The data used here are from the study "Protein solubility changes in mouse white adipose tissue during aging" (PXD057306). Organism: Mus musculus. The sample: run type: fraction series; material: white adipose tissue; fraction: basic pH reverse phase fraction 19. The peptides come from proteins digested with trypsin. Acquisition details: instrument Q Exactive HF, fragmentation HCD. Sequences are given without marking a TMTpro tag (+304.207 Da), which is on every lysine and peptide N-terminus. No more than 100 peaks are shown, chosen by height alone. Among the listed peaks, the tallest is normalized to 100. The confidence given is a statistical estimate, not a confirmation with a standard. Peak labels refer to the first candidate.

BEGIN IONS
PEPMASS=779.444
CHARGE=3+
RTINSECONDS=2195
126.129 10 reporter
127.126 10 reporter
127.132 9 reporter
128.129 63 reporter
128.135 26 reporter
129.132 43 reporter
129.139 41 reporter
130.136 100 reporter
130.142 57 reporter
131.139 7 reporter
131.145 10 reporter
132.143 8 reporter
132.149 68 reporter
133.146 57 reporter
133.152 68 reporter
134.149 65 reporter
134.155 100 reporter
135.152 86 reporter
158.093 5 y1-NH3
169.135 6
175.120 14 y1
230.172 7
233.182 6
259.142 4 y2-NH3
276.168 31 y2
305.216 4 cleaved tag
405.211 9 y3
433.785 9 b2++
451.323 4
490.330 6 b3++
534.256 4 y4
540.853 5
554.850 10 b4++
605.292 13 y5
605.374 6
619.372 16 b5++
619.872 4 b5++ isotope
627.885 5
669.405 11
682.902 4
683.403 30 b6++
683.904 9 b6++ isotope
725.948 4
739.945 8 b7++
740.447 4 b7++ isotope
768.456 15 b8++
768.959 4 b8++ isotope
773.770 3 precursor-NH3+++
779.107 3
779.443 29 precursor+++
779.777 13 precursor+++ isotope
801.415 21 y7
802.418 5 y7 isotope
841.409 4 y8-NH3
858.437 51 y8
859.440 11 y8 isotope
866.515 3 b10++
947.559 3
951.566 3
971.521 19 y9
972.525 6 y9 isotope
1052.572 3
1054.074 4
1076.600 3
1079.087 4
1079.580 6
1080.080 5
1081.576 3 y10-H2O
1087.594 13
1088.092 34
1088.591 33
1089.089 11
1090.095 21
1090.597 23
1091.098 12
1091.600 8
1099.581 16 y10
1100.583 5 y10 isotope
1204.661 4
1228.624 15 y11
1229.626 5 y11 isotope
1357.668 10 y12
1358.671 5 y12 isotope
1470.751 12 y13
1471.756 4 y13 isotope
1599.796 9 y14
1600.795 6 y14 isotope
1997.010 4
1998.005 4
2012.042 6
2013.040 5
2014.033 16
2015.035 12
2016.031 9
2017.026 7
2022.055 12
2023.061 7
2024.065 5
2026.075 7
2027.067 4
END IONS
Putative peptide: KELEEQLGPVAEETR 99%
Chemical formula: C89[13C]14H172N22[15N]4O34; Calculated mass: 2335.2880 Da; Backbone bonds with an ion: 13 of 14; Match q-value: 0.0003; Source protein: Apolipoprotein E (Apoe, P08226); Location: 86-100; Protein's organism: Mus musculus